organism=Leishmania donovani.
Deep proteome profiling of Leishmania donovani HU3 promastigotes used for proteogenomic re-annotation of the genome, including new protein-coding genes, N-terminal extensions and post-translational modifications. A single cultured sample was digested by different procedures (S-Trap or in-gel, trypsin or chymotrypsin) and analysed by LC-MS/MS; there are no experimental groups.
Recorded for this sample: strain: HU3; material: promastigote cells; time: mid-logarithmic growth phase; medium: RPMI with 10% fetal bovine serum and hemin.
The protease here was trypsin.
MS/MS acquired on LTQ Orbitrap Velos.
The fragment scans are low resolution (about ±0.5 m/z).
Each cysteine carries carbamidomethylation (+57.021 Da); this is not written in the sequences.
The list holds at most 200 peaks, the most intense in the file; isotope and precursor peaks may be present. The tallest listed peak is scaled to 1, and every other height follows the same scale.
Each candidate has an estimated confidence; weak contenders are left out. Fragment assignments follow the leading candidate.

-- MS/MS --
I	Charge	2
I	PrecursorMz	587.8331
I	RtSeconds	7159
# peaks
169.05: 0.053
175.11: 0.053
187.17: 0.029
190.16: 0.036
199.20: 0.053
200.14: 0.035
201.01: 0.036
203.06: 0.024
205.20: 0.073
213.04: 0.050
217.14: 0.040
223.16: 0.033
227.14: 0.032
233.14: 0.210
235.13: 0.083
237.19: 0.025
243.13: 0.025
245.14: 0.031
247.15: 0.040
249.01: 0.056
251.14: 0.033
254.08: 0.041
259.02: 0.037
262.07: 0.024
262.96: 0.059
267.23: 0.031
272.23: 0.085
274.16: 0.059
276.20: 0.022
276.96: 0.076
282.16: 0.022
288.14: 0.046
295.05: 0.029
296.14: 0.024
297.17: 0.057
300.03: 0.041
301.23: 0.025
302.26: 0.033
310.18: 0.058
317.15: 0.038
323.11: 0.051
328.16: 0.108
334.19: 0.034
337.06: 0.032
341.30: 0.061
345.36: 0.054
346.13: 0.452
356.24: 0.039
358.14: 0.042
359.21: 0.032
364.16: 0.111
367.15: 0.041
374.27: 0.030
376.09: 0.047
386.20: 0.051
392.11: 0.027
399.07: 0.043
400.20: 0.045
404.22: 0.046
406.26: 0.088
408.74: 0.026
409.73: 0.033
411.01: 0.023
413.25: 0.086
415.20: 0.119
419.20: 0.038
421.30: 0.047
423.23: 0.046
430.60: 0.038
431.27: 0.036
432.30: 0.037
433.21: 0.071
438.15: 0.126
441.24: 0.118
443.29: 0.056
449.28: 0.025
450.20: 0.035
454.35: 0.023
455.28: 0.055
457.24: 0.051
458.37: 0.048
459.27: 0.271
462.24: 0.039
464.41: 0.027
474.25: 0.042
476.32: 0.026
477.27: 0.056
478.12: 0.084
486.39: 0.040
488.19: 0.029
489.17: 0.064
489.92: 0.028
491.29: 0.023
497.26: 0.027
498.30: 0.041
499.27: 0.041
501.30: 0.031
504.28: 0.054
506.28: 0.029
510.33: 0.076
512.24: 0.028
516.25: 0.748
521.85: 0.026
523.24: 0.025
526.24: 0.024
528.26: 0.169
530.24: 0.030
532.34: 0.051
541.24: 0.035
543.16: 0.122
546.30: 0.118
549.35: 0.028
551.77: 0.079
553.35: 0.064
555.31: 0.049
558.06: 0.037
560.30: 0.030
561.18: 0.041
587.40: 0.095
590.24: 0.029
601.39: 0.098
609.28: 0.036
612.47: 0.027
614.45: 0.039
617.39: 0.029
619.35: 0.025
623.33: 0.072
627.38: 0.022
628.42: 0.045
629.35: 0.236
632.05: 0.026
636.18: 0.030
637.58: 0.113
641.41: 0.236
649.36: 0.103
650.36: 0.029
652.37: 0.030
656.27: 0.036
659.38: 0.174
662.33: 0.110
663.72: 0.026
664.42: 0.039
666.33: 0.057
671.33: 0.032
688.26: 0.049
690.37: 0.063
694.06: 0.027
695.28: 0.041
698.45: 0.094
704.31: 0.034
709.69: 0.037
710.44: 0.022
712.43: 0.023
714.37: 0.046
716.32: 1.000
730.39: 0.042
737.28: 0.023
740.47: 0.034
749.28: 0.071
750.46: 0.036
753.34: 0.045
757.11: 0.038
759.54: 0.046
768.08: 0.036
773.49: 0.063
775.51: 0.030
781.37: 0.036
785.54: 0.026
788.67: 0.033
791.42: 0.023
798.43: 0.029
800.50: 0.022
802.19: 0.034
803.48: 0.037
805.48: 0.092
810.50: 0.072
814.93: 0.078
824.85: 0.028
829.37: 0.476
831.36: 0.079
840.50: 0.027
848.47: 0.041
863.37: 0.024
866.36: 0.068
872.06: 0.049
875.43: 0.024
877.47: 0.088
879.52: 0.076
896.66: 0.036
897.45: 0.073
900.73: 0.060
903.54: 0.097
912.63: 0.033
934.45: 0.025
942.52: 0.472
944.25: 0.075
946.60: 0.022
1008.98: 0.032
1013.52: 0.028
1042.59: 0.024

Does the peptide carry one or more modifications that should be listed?
Modifications to report: none.

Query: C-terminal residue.
Lysine, K.

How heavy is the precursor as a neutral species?
1173.652 Da, from (m/z − 1.00728) × 2.

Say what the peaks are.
{"419.20": "y4", "516.25": "y5 +P", "629.35": "y6 +I", "716.32": "y7 +S", "829.37": "y8 +L", "415.20": "y8++", "942.52": "y9 +L", "233.14": "b2 +TM", "346.13": "b3 +L", "459.27": "b4 +L", "546.30": "b5 +S", "659.38": "b6 +I", "698.45": "y7-H2O", "406.26": "y8-H2O++", "328.16": "b3-H2O", "441.24": "b4-H2O", "528.26": "b5-H2O", "641.41": "b6-H2O", "431.27": "a4"}

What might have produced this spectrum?
TMLLSIPNTGK
How sure: very high
Alternative assignments: -

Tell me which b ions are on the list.
b2, b3, b4, b5 and b6.

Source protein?
Adenylosuccinate lyase (ASL, A7LBL3), residues 221 to 231 (not unique: other genes encoding it, 1).

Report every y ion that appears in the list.
y4, y5, y6, y7, y8 and y9.

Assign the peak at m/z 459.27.
m/z 459.27, ion b4, the first 4 residues (TMLL), charge 1+.